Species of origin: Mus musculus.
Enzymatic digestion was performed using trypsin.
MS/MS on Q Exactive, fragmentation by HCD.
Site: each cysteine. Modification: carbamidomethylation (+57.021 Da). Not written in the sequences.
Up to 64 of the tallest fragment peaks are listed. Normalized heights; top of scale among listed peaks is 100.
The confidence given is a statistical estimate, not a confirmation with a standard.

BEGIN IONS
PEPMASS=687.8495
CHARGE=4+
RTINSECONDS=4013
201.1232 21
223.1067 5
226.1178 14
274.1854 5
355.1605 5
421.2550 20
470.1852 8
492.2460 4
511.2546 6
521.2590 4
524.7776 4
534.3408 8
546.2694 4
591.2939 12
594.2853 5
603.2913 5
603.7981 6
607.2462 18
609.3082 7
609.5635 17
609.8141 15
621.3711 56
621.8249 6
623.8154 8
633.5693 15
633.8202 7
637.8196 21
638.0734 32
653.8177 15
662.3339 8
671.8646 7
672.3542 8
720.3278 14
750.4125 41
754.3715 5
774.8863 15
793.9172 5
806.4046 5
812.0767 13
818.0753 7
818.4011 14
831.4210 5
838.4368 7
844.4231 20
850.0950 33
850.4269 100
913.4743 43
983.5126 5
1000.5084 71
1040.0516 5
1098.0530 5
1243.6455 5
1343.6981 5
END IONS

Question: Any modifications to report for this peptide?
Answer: Yes, it carries a diglycine remnant of ubiquitin on K15.

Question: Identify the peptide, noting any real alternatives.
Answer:
* SLPGAEDHIKDLETK[GG]SYESLFVR - 98%

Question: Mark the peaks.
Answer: {"y2": 274.1854, "y3": 421.2550, "y4": 534.3408, "y5": 621.3711, "y6": 750.4125, "y7": 913.4743, "y8": 1000.5084, "y9^2": 621.8249, "y10": 1343.6981, "y10^2": 672.3542, "y16^2": 1040.0516, "y21^3": 850.0950, "y21^4": 637.8196, "b2": 201.1232, "b10^2": 524.7776, "y8-NH3^2": 492.2460, "internal PGA": 226.1178, "internal PGAE": 355.1605, "internal PGAED": 470.1852, "internal TK[GG]SY": 594.2853, "internal PGAEDH": 607.2462, "y21^4 iso1": 638.0734}